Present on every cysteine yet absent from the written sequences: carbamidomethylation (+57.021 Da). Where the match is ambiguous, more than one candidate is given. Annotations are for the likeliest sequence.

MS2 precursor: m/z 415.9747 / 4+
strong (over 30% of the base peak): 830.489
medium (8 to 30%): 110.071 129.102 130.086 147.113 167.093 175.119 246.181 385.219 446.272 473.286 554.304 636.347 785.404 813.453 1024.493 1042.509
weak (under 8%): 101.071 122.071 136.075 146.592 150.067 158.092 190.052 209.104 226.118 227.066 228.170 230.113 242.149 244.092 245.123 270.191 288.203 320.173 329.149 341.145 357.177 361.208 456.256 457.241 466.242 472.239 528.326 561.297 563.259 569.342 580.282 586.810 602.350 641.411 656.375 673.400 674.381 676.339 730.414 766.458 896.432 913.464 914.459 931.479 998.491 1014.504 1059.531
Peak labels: 147.113 (y1), 246.181 (y2), 361.208 (y3), 602.350 (y5), 730.414 (y6), 580.282 (b5), 931.479 (b8), 466.242 (b8^2), 1059.531 (b9), 586.810 (b10^2), 129.102 (y1-H2O), 130.086 (y1-NH3), 228.170 (y2-H2O), 472.239 (y4-NH3), 813.453 (y7-H2O), 320.173 (b3-NH3), 563.259 (b5-NH3), 676.339 (b6-NH3), 913.464 (b8-H2O), 457.241 (b8-H2O^2), 1042.509 (b9-NH3), 357.177 (internal QDI), 101.071 (Imm-Q), 110.071 (Imm-H)
Assignment: KAHQDIHTQLQDVK
Confidence: 99%
Other candidates: none in contention
Chemical formula: C71H117N23O23
Precursor mass error: +0.3 ppm
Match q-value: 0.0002
Precursor neutral mass: 1659.870 Da
Stretches of unproven order: K1-D5, I6-T8

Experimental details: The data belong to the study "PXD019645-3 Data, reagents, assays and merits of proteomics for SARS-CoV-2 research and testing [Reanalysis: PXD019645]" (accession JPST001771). The sample: material: cells. Peptides were produced with trypsin as the protease. MS used: Orbitrap Fusion Lumos.